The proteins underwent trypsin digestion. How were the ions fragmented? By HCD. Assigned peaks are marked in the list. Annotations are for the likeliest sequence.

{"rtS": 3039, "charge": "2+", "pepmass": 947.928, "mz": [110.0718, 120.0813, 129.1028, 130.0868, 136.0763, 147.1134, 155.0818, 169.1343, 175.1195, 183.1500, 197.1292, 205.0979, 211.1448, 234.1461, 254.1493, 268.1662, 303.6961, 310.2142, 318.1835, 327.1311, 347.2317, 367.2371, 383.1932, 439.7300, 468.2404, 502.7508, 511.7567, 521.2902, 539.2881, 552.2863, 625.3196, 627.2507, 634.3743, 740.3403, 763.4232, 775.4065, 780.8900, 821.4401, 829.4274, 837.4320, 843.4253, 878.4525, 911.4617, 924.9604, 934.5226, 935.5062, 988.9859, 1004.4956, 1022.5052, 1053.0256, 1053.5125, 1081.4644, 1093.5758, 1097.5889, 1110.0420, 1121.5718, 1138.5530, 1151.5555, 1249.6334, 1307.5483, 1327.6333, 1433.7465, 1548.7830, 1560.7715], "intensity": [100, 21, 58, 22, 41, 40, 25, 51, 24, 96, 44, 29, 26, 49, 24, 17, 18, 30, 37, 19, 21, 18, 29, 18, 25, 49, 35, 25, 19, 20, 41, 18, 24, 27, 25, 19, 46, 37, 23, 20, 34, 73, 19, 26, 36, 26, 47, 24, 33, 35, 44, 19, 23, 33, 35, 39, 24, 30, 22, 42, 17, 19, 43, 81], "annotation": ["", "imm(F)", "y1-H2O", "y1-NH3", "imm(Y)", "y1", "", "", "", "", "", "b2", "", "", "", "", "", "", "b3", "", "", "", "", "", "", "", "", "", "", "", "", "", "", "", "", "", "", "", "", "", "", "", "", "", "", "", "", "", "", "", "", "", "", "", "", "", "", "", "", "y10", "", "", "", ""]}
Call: GFIVGNPETNDYYDYK [0.90]
Calculated monoisotopic mass: 1893.8421 Da
Cleavages seen: 4 of 15
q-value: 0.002
Precursor neutral mass: 1893.841 Da